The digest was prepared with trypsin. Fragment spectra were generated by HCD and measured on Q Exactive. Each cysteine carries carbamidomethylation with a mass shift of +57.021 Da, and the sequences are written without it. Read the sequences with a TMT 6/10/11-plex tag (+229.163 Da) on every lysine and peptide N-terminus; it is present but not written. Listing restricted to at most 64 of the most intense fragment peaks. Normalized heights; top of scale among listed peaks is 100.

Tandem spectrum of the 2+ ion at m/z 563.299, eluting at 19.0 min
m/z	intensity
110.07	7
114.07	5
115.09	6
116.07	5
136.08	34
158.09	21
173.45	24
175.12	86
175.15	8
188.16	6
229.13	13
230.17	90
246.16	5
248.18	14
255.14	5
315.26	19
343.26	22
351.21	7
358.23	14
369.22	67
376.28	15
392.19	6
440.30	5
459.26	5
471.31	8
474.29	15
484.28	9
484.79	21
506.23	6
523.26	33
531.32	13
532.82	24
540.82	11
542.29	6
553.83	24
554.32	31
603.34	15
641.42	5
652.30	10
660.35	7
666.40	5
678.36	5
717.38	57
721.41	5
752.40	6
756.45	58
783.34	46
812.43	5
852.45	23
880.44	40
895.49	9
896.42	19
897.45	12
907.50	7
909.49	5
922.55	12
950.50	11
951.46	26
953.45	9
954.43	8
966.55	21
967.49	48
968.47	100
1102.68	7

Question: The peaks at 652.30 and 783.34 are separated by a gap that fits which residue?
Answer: Measured gap 131.04 versus residue mass 131.04: a match to methionine (M).

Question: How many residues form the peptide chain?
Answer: Its length is 8 residues.

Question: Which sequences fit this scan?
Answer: IMEGGYAR
Match probability: 0.99
Next best: none

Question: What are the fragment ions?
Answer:
immonium Y 136.08
y1-NH3 158.09
y1 175.12
y2-NH3 229.13
whole tag 230.17
y2 246.16
a1 315.26
b1 343.26
y3-NH3 392.19
b2 474.29
y5-NH3 506.23
y5 523.26
b3 603.34
y6 652.30
b4 660.35
b5 717.38
y7 783.34
a6 852.45
b6 880.44